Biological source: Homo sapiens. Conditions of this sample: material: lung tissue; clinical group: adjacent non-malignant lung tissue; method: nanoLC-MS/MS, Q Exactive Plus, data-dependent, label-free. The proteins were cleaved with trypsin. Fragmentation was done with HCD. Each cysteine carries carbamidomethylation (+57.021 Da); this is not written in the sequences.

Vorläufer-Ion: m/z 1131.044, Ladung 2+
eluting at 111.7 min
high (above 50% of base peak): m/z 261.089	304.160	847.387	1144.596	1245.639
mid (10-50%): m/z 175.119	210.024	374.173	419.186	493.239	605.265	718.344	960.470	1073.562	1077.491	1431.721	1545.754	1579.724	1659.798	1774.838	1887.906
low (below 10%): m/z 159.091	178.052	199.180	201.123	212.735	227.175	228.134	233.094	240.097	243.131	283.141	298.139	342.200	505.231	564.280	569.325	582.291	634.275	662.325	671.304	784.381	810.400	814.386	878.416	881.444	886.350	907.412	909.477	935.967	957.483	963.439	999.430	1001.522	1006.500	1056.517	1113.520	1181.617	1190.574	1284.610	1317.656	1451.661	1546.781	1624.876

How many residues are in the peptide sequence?
Length: 18 residues.

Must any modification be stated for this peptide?
No modification to report.

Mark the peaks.
- 175.119: y1 +R
- 304.160: y2 +E
- 419.186: y3 +D
- 605.265: y4 +W
- 718.344: y5 +L
- 847.387: y6 +E
- 960.470: y7 +L
- 1073.562: y8 +L
- 1144.596: y9 +A
- 1245.639: y10 +T
- 1431.721: y11 +W
- 1545.754: y12 +N
- 1659.798: y13 +N
- 1774.838: y14 +D
- 1887.906: y15 +L
- 261.089: b2 +ME
- 374.173: b3 +I
- 1056.517: y8-NH3
- 564.280: y9-NH3++
- 999.430: b8-NH3
- 1284.610: b11-NH3
- 233.094: a2
- 199.180: internal IL-CO
- 227.175: internal IL
- 243.131: internal EI
- 342.200: internal ILD
- 159.091: immonium W

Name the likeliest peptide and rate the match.
#1 MEILDNNWTALLELWDER (99%)